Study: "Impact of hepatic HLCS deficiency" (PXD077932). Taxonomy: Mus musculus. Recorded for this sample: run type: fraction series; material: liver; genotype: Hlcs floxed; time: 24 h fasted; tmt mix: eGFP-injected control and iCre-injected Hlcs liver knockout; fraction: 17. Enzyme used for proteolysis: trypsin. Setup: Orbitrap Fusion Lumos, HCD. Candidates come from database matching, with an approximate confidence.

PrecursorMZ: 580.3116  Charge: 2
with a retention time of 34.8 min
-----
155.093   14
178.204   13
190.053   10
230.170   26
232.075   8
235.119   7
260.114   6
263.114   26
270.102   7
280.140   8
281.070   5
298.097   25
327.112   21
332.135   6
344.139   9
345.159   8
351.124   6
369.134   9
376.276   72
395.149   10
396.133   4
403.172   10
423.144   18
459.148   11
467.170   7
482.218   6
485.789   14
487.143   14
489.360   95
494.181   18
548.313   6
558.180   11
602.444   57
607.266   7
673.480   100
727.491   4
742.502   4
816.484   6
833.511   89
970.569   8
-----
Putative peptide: (ac)-M(ox)HC(cam)AILK(tmt)
Match confidence: 0.99
Lower-ranked matches: nothing close
Molecular formula: C47[13C]4H87N12[15N]O13S2
Explained intensity: 85%
Cleavages seen: 6 of 6
Protein's organism: Mus musculus
Measured neutral mass: 1158.609 Da
Residues the ladder does not order: none
Annotated peaks: 190.05 -> b1; 230.17 -> intact tag; 232.08 -> internal C(cam)A; 263.11 -> b2-CH4SO; 270.10 -> internal HC(cam)-CO; 298.10 -> internal HC(cam); 327.11 -> b2; 345.16 -> internal C(cam)AI; 369.13 -> internal HC(cam)A; 376.28 -> y1; 423.14 -> b3-CH4SO; 459.15 -> a3; 482.22 -> internal HC(cam)AI; 485.79 -> y6^2+; 487.14 -> b3; 489.36 -> y2; 494.18 -> b4-CH4SO; 548.31 -> p-CH4SO^2+; 558.18 -> b4; 602.44 -> y3; 607.27 -> b5-CH4SO; 673.48 -> y4; 816.48 -> y5-NH3; 833.51 -> y5; 970.57 -> y6